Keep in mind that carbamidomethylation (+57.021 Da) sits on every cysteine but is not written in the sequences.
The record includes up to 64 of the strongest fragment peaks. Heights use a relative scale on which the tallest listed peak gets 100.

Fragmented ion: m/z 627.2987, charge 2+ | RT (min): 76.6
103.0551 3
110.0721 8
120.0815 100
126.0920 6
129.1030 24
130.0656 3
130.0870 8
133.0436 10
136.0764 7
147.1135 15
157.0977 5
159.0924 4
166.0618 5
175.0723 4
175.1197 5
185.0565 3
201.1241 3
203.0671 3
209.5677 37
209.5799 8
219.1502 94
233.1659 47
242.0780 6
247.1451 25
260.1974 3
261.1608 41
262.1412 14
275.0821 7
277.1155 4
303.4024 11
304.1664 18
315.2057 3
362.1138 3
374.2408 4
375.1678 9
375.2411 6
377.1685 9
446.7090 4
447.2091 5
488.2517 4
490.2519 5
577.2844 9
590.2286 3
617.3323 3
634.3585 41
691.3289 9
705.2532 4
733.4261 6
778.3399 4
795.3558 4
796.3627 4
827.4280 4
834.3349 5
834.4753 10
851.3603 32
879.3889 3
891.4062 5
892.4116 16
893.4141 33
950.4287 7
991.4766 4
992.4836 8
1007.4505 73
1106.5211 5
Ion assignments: [(120.0815, "imm. F"), (219.1502, "a2"), (1007.4505, "y9"), (851.3603, "y7"), (247.1451, "b2"), (129.1030, "y1-H2O"), (304.1664, "b3"), (147.1135, "y1"), (262.1412, "y2"), (133.0436, "imm. C(cam)"), (691.3289, "y6"), (377.1685, "y3"), (577.2844, "y5"), (130.0870, "y1-NH3"), (275.0821, "internal-CN"), (950.4287, "y8"), (1106.5211, "y10"), (157.0977, "internal-VG"), (834.3349, "y7-NH3"), (490.2519, "y4"), (362.1138, "internal-CNS"), (201.1241, "internal-SI")]
Sequences that fit:
1. FVGVCNSIDDK - very high, 99%
Molecular formula: C53H84N14O19S | Share of listed intensity explained: 55% | Backbone bonds with an ion: 10 of 10 | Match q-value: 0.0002 | Protein match: COX assembly mitochondrial protein (CG9288, B7Z0J4) | Protein positions: 33-43 | Organism: Drosophila melanogaster

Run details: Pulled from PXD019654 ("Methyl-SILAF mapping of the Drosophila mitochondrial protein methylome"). The specimen is from Drosophila melanogaster. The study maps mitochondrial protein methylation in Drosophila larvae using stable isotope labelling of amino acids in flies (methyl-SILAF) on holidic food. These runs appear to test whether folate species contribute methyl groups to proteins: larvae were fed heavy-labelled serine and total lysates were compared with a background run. Protease used: trypsin. Fragment ions were generated by HCD.